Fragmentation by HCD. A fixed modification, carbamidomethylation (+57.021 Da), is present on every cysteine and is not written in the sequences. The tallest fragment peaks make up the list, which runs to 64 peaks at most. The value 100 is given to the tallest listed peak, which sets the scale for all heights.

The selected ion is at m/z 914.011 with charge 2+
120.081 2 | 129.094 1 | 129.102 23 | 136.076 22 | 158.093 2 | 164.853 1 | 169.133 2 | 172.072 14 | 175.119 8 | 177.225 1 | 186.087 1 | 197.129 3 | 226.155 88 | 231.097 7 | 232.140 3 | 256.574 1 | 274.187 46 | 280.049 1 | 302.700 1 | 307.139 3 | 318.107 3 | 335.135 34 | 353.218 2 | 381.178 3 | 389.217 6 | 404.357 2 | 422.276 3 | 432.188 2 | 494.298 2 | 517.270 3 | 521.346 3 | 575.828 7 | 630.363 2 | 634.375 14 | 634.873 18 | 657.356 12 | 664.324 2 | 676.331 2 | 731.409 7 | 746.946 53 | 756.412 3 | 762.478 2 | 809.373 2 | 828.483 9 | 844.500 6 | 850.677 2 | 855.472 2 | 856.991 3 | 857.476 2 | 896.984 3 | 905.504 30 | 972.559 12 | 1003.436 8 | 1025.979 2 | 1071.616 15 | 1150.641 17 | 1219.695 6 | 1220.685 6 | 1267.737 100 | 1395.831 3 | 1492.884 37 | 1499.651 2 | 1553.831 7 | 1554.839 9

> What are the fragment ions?
136.076 [immonium Y] | 158.093 [y1-17] | 169.133 [PV-28 internal] | 172.072 [b2] | 175.119 [y1] | 197.129 [PV internal] | 226.155 [PK internal] | 274.187 [y2] | 307.139 [a3] | 318.107 [b3-17] | 335.135 [b3] | 389.217 [y3] | 422.276 [PKPV internal] | 432.188 [b4] | 517.270 [y4] | 521.346 [PKPVV internal] | 630.363 [y5] | 634.375 [y11^2] | 634.873 [y11^2 iso1] | 731.409 [y6] | 746.946 [y13^2] | 756.412 [b7] | 828.483 [y14^2] | 855.472 [b8] | 856.991 [y15^2] | 905.504 [parent-17^2] | 1071.616 [y9] | 1267.737 [y11] | 1395.831 [y12] | 1492.884 [y13] | 1553.831 [b14] | 1554.839 [b14 iso1]

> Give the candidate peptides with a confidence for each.
NGYPKPVVQITLQDVR [near certain, 99%]

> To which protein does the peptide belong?
Protein FAN (NSMAF, Q92636), residues 226 to 241.

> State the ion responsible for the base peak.
At m/z 1267.737 the ion is y11, which denotes the last 11 residues (PVVQITLQDVR), charge 1+.

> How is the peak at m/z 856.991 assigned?
m/z 856.991, ion y15^2, the last 15 residues (GYPKPVVQITLQDVR), charge 2+.

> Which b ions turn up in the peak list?
b2, b3, b4, b7, b8 and b14.